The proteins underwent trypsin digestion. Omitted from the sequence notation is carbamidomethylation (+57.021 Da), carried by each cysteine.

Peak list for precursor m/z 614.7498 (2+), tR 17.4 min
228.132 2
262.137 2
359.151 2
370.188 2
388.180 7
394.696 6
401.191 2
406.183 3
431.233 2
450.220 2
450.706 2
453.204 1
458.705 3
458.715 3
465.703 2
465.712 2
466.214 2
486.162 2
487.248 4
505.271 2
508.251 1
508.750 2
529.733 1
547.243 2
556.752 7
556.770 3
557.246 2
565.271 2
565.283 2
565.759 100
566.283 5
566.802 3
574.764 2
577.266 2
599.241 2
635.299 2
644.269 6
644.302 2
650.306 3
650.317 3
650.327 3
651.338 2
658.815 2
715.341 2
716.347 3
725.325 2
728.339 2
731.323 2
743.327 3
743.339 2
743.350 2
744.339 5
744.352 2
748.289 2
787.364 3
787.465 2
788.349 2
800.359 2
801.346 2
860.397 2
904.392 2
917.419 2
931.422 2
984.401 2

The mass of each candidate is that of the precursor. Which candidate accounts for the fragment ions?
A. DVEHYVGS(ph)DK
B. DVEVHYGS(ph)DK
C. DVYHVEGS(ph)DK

A. Matched b and y fragment ions: 6 for A, 4 for B and 4 for C.

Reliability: 99%
Labelled peaks:
y2 262.137
y4-H3PO4 388.180
y8-H3PO4^2+ 458.715
y4 486.162
y5-H3PO4 487.248
y9-H3PO4^2+ 508.251
y9-H3PO4^2+ M+1 508.750
p-H3PO4^2+ 565.759
b5 644.269
y6-H3PO4 650.317
a6 715.341
b6-H2O 725.325
b6 743.339
y6 748.289
b7 800.359
b9-H3PO4 984.401